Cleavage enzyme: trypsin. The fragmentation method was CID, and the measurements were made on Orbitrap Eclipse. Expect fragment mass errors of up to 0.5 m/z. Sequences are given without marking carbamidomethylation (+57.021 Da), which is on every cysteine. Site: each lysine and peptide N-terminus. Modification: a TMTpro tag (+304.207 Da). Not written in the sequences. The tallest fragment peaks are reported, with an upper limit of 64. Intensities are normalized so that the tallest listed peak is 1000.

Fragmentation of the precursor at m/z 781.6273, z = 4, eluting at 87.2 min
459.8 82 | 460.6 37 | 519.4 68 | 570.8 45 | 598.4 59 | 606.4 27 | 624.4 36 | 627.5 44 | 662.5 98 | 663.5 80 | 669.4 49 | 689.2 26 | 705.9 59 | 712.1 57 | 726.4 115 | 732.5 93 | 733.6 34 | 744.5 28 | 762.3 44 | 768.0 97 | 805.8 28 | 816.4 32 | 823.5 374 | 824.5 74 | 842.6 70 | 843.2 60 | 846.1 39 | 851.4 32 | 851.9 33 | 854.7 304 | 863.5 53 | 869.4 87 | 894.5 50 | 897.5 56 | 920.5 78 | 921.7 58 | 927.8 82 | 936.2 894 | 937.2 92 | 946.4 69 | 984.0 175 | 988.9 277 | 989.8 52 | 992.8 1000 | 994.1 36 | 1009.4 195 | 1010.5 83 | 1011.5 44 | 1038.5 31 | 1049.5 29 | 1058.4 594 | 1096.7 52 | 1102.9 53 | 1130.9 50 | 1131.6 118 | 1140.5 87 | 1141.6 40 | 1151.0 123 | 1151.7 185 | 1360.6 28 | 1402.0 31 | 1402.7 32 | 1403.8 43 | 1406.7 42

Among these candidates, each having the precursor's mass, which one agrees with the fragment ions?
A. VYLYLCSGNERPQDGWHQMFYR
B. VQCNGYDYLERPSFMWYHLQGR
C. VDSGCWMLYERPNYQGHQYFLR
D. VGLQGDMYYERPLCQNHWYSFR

Result: C, VDSGCWMLYERPNYQGHQYFLR. Number of matched b and y ions: 6 for A, 9 for B, 31 for C and 9 for D.

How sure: high
Matched peaks: y15++ at 992.8 | y14++ at 936.2 | y16++ at 1058.4 | b5+ at 823.5 | y13++ at 854.7 | b6+ at 1009.4 | y17++ at 1151.0 | y5+ at 726.4 | y15+++ at 662.5 | y17+++ at 768.0 | b7+ at 1140.5 | y20+++ at 869.4 | b6+ M+1 at 1010.5 | y7+ at 920.5 | b5+ M+1 at 824.5 | b2+ at 519.4 | y4+ at 598.4 | y7+ M+1 at 921.7 | y11++ at 712.1 | y6+ at 863.5 | b7+ M+1 at 1141.6 | b11++ at 851.4 | b14++ at 1038.5 | y21++ at 1360.6 | b3+ at 606.4